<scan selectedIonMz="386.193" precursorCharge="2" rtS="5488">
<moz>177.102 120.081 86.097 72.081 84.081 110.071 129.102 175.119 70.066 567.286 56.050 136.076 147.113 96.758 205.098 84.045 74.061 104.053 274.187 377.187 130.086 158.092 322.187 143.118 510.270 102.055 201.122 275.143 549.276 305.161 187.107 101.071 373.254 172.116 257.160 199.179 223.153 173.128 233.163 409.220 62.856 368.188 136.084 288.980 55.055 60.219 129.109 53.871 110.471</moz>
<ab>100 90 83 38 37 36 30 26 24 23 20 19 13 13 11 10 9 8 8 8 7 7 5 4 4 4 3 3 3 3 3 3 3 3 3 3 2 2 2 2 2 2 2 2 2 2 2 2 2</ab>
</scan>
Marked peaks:
175.12: y1
322.19: y2
409.22: y3
510.27: y4
567.29: y5
205.10: b2
158.09: y1-NH3
305.16: y2-NH3
549.28: y5-H2O
275.14: y5-H2O²⁺
177.10: a2
377.19: precursor-H2O²⁺
74.06: imm T
120.08: imm F
Best hit: GFGTSFR
ID confidence: confident, 99%
Alternatives: -
Modifications: none
Formula: C35H50N10O10
Calculated monoisotopic mass: 770.3711 Da
Cleavages seen: 5 of 6
Neutral mass: 770.371 Da
Order taken from the database: G1-F2

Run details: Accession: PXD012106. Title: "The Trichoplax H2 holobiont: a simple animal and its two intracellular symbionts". Sample: Trichoplax sp. H2. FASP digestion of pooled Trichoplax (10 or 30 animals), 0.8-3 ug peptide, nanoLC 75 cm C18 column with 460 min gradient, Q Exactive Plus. Sample details: material: whole animals. Cleavage enzyme: trypsin. Ion dissociation was performed by HCD.